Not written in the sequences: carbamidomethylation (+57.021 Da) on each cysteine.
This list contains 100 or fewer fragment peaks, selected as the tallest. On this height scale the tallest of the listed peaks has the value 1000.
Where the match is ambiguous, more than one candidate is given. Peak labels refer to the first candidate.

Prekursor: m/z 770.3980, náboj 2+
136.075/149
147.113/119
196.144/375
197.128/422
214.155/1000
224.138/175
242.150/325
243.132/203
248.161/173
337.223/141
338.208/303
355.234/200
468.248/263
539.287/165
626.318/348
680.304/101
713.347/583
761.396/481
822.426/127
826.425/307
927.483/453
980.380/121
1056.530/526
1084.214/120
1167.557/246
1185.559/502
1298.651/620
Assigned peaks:
| m/z | ion |
|---|---|
| 147.113 | y1 +K |
| 248.161 | y2 +T |
| 468.248 | y4 +GY |
| 539.287 | y5 +A |
| 626.318 | y6 +S |
| 713.347 | y7 +S |
| 826.425 | y8 +L |
| 927.483 | y9 +T |
| 1056.530 | y10 +E |
| 1185.559 | y11 +E |
| 1298.651 | y12 +L |
| 242.150 | b2 +QI |
| 355.234 | b3 +L |
| 1167.557 | y11-H2O |
| 224.138 | b2-H2O |
| 337.223 | b3-H2O |
| 338.208 | b3-NH3 |
| 214.155 | a2 |
| 761.396 | precursor-H2O 2+ |
| 243.132 | LE internal |
| 136.075 | immonium Y |
Best hit: QILEETLSSAGYTK (99%)
Modifications: none
Formula: C67H110N16O25
Calculated monoisotopic mass: 1538.7828 Da
Explained intensity: 85%
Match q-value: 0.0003
Observed mass: 1538.781 Da

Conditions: Proteins were cut into peptides with trypsin. Instrument: Q Exactive HF (fragmentation by HCD).